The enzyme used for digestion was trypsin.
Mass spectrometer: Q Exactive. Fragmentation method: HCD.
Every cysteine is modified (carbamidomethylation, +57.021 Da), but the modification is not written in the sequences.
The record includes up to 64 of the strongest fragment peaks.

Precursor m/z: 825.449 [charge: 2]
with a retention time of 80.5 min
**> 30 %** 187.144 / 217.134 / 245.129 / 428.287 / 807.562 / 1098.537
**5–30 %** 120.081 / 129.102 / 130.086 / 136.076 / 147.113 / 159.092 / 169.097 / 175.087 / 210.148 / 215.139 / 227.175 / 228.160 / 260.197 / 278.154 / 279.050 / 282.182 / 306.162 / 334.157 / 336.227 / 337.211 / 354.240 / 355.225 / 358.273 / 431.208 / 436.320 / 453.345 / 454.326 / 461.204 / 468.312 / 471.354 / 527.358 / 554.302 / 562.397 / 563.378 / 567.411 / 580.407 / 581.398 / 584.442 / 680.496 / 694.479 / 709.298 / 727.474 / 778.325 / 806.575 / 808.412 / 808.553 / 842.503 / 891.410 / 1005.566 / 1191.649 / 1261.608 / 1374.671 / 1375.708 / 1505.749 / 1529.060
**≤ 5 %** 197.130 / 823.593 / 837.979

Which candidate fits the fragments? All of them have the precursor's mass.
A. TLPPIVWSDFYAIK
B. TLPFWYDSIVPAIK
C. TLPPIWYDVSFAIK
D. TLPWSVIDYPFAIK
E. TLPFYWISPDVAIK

B = TLPFWYDSIVPAIK. Per candidate, the matched b and y ions number 3 for A, 10 for B, 3 for C, 3 for D and 6 for E.

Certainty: 0.99
Marked peaks: immonium F 120.081 | y1-H2O 129.102 | y1-NH3 130.086 | immonium Y 136.076 | y1 147.113 | immonium W 159.092 | a2 187.144 | b2-H2O 197.130 | b2 215.139 | y2 260.197 | int(PAI) 282.182 | y4 428.287 | int(PFW) 431.208 | y5 527.358 | int(PFWYD) 709.298 | y7 727.474 | b6 808.412 | y8 842.503 | y9 1005.566 | y10 1191.649